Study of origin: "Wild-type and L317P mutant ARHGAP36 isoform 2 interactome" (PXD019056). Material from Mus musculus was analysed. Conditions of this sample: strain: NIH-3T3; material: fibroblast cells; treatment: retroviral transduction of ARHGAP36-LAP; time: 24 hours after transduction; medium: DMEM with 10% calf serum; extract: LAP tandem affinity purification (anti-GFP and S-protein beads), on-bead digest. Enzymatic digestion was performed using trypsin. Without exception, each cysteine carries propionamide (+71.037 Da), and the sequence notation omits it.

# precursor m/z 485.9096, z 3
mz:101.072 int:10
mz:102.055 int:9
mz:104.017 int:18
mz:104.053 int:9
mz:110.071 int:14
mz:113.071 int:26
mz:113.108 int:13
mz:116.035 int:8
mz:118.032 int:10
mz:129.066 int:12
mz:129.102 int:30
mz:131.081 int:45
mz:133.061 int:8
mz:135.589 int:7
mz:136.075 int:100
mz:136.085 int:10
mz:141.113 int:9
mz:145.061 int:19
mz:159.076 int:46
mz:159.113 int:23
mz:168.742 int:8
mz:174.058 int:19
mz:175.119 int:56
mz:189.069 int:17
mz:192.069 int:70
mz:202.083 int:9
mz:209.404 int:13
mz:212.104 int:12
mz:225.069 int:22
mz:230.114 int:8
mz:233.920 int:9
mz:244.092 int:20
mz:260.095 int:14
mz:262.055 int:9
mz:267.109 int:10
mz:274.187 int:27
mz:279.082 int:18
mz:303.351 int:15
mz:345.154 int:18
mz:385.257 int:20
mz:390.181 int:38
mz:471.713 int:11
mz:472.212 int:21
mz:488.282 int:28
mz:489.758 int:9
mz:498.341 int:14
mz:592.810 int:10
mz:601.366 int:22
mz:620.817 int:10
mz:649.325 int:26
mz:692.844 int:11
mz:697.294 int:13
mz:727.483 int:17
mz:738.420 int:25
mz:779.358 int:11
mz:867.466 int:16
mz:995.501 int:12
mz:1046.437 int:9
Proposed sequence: ASGGSTQEHIAIER [near certain, 99%]
Molecular formula: C59H98N20O23 | Calculated monoisotopic mass: 1454.7114 Da | Precursor error: -3.0 ppm | Bonds covered: 8 of 13 | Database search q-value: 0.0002 | Protein match: A kinase anchor protein 11 (Akap11, E9Q777) | Residues: 805-818 | Precursor neutral mass: 1454.707 Da
Labelled peaks:
mz,ion
101.072,Imm-Q
102.055,Imm-E
110.071,Imm-H
131.081,a2
159.076,b2
175.119,y1
202.083,int. SGG
488.282,y4
489.758,y8-NH3 2+
601.366,y5
620.817,y11 2+
649.325,y12 2+
692.844,y13 2+
738.420,y6
867.466,y7